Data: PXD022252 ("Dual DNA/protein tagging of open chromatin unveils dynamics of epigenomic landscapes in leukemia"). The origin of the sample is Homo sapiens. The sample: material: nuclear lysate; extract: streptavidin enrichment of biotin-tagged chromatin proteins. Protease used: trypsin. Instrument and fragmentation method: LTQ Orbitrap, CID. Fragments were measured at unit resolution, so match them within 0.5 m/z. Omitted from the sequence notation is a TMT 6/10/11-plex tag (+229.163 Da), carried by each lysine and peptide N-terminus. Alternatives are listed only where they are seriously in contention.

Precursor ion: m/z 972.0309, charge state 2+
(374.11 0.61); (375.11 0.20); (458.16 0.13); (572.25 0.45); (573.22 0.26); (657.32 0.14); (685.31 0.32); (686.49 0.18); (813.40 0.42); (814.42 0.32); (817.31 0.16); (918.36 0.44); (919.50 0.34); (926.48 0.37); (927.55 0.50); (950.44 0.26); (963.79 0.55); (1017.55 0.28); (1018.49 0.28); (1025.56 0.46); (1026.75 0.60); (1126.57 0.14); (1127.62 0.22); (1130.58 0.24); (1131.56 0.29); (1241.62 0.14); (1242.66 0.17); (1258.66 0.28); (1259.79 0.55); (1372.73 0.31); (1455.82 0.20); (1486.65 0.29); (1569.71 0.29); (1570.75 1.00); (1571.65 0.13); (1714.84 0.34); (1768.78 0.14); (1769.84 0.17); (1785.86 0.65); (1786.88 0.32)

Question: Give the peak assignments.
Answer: y3 +AQR at 374.11 | y7 at 817.31 | y8 +T at 918.36 | y9 +V at 1017.55 | y10 +L at 1130.58 | y11 +Q at 1258.66 | b2 +PM at 458.16 | b3 +N at 572.25 | b4 +I at 685.31 | b5 +Q at 813.40 | b6 +L at 926.48 | b7 +V at 1025.56 | b8 +T at 1126.57 | b12 at 1569.71 | b14 +AQ at 1768.78 | y11-NH3 at 1241.62 | a4 at 657.32 | precursor-NH3^2 at 963.79 | y3 M+1 at 375.11 | b14 M+1 at 1769.84

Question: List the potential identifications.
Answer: PMNIQLVTSQIDAQR
Conf.: 99%

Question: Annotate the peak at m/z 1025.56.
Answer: The peak at m/z 1025.56 is b7: the first 7 residues (PMNIQLV), charge 1+.

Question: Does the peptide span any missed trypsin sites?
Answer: Zero missed sites.

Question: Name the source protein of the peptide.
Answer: THO complex subunit 4 (ALYREF, Q86V81), residues 175 to 189.

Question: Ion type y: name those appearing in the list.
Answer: y3, y7, y8, y9, y10 and y11.